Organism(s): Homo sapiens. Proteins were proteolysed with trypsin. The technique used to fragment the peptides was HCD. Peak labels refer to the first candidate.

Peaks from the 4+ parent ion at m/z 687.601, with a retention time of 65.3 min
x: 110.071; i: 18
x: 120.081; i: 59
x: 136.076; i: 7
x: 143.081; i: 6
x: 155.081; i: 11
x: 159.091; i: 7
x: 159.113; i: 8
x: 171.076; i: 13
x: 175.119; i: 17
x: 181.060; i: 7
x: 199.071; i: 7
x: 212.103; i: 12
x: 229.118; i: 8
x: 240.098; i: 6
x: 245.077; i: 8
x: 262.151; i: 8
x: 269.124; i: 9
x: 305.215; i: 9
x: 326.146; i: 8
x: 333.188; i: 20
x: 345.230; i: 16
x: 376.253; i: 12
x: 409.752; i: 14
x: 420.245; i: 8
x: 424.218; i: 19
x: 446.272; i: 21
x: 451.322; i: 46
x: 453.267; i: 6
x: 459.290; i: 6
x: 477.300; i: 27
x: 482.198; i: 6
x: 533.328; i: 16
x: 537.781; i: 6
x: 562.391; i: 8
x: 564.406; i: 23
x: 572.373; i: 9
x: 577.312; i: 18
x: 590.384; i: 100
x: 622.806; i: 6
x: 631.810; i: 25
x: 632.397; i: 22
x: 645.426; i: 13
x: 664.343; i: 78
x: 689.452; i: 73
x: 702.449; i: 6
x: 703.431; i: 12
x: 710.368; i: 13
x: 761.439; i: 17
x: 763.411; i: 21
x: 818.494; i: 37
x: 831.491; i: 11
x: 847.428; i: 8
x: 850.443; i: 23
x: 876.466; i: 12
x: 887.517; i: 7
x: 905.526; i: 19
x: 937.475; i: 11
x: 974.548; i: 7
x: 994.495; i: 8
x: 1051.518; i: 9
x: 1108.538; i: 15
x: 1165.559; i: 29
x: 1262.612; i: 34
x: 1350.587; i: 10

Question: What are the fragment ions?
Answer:
* 175.119 = y1
* 262.151 = y2
* 333.188 = y3
* 446.272 = y4
* 577.312 = y5
* 664.343 = y6
* 763.411 = y7
* 850.443 = y8
* 937.475 = y9
* 994.495 = y10
* 1051.518 = y11
* 1108.538 = y12
* 1165.559 = y13
* 1262.612 = y14
* 631.810 = y14^2
* 376.253 = b1
* 477.300 = b2
* 590.384 = b3
* 689.452 = b4
* 818.494 = b5
* 905.526 = b6
* 622.806 = y14-H2O^2
* 459.290 = b2-H2O
* 572.373 = b3-H2O
* 887.517 = b6-H2O
* 974.548 = b7-H2O
* 562.391 = a3
* 155.081 = int(PG)
* 212.103 = int(PGG)
* 229.118 = int(VE)
* 269.124 = int(PGGG)
* 326.146 = int(PGGGG)
* 120.081 = imm(F)
* 305.215 = tag ion

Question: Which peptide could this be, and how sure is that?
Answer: (+304.21)-ATLVESSTSGFTPGGGGSSVSMIASR
Estimated confidence: 0.99
Also possible: nothing close